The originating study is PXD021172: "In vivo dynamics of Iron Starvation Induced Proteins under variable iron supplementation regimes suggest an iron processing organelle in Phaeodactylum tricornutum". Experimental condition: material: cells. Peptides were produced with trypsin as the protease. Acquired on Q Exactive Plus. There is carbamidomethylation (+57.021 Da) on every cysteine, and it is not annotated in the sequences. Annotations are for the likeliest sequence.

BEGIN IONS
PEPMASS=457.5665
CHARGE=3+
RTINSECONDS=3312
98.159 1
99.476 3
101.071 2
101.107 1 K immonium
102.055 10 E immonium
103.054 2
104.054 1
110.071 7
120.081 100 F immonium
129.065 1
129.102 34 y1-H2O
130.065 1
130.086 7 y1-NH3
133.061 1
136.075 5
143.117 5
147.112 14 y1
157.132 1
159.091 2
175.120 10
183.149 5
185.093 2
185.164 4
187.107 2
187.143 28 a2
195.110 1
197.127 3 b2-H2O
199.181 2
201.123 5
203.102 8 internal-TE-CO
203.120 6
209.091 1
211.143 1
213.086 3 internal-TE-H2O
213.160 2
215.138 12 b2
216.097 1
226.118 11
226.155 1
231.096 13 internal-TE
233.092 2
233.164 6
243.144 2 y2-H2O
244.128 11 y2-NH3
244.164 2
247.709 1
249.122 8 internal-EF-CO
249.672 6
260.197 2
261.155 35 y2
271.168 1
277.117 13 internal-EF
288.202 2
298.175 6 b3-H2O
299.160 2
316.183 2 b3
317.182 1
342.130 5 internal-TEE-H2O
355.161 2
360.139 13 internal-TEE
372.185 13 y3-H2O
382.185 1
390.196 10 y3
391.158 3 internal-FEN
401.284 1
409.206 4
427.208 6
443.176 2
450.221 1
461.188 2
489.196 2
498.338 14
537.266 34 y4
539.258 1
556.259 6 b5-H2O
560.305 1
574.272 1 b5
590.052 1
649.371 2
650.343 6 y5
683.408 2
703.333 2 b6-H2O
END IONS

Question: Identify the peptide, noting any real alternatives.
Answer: TLTEEFIFENK, probability 99%